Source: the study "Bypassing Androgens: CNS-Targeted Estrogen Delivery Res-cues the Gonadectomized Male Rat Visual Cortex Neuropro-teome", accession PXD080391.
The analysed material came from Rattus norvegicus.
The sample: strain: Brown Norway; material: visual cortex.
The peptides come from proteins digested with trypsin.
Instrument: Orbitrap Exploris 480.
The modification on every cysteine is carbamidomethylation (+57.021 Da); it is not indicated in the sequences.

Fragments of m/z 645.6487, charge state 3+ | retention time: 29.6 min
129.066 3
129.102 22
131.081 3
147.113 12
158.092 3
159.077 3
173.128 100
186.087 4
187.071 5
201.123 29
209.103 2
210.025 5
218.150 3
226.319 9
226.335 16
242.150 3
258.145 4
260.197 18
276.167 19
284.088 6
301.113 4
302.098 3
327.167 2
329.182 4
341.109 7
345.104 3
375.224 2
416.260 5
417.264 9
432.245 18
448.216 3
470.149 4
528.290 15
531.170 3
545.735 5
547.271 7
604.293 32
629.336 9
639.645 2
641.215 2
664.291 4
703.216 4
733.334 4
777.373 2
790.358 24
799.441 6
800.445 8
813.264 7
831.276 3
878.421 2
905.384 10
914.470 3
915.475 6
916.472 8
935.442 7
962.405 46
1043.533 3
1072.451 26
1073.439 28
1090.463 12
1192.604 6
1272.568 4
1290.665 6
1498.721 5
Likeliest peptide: EVAHGLQQHGTLTDGDTR
P(correct): 90%
Elemental formula: C79H127N27O30; Monoisotopic mass: 1933.9242 Da; Matched intensity: 12%; Bonds covered: 7 of 17; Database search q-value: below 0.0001; Measured neutral mass: 1933.924 Da
Identified fragments:
- y1-17, 158.09
- a2, 201.12
- y2, 276.17
- y4, 448.22
- prec-18(3+), 639.65
- y6, 664.29
- y7, 777.37
- y8, 878.42
- y9, 935.44
- y14, 1498.72
Likely co-fragmented peptide: SIQGDGEGDGDLK (2+, m/z 645.79): y1 147.11, y2 260.20, b3 329.18, y3 375.22, y4 432.25, y5 547.27, y6 604.29, y7 733.33, y8 790.36, y9 905.38, y10 962.41, y11 1090.46